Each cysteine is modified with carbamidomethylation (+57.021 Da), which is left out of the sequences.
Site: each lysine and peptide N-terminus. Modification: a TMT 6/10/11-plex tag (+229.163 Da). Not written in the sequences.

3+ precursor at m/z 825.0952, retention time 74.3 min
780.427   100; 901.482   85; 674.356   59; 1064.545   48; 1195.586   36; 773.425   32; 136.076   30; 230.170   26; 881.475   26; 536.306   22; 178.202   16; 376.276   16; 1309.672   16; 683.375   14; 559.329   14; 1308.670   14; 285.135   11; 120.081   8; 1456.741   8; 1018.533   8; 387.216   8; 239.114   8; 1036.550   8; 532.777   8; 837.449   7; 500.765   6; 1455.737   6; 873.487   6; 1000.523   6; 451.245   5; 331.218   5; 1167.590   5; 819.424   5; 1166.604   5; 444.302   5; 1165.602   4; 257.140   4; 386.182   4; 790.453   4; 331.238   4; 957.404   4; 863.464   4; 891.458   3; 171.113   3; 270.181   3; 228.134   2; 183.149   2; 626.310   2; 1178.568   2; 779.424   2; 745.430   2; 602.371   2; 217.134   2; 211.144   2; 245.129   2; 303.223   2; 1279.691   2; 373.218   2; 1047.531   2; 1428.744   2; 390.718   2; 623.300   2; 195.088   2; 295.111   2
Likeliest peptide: TLDDVQYMIFHTPFCK (firm)
Molecular formula: C108[13C]8H175N23[15N]2O30S2; Explained intensity: 89%; Protein match: Hydroxymethylglutaryl-CoA synthase, mitochondrial (Hmgcs2, P54869); Protein positions: 291-306; Protein's organism: Mus musculus; Measured neutral mass: 2472.264 Da; Peptide ends: one end was not made by the enzyme
Peak assignments: 376.276 = y1, 536.306 = y2, 683.375 = y3, 780.427 = y4, 390.718 = y4^2, 881.475 = y5, 1018.533 = y6, 1165.602 = y7, 331.218 = b1, 444.302 = b2, 559.329 = b3, 674.356 = b4, 773.425 = b5, 901.482 = b6, 1064.545 = b7, 1195.586 = b8, 1308.670 = b9, 1455.737 = b10, 863.464 = y5-18, 1000.523 = y6-18, 500.765 = y6-18^2, 891.458 = y12-18^2, 1178.568 = b8-17, 303.223 = a1, 745.430 = a5, 873.487 = a6, 1036.550 = a7, 1167.590 = a8, 819.424 = precursor-17^3, 217.134 = internal PF-28, 228.134 = internal VQ, 239.114 = internal HT, 245.129 = internal PF, 257.140 = internal FH-28, 285.135 = internal FH, 295.111 = internal YM, 386.182 = internal FHT, 120.081 = immonium F, 136.076 = immonium Y, 230.170 = tag ion, 1166.604 = y7+i, 1309.672 = b9+i, 1456.741 = b10+i

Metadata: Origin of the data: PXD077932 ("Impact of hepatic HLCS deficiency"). Sample organism: Mus musculus. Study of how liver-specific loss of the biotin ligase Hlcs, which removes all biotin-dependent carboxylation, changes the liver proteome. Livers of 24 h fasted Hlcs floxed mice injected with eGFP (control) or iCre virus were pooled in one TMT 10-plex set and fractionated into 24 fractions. Recorded for this sample: run type: fraction series; material: liver; genotype: Hlcs floxed; time: 24 h fasted; tmt mix: eGFP-injected control and iCre-injected Hlcs liver knockout; fraction: 12. Peptides were produced with trypsin as the protease. Measured on Orbitrap Fusion Lumos (HCD).